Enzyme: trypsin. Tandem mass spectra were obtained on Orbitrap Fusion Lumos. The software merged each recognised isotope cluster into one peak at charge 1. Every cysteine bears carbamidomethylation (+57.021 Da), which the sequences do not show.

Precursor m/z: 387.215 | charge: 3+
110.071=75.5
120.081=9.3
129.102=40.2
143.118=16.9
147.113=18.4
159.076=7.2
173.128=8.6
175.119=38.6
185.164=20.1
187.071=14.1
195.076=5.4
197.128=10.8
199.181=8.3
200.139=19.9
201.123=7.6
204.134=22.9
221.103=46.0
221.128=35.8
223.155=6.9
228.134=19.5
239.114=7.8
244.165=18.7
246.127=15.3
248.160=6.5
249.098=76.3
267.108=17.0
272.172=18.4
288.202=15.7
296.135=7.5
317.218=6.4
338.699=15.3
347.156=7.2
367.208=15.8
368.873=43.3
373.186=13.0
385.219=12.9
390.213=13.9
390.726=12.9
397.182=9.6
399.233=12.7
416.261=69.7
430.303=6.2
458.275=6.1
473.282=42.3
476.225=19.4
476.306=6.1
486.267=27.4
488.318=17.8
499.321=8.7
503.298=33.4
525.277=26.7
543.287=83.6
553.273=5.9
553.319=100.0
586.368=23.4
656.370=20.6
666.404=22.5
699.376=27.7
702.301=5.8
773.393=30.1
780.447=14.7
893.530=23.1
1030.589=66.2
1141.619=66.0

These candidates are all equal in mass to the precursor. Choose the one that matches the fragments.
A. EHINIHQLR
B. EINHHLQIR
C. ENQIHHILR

Candidate A: EHINIHQLR. Ion types: b and y; matched: 10 for A, 5 for B and 3 for C.

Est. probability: 0.99
Fragment ions:
* 553.319 = y4
* 249.098 = b2-H2O
* 110.071 = Imm-H
* 416.261 = y3
* 1030.589 = y8
* 175.119 = y1
* 893.530 = y7
* 666.404 = y5
* 476.225 = b4-H2O
* 267.108 = b2
* 288.202 = y2
* 780.447 = y6
* 390.726 = y6++
* 399.233 = y3-NH3
* 239.114 = a2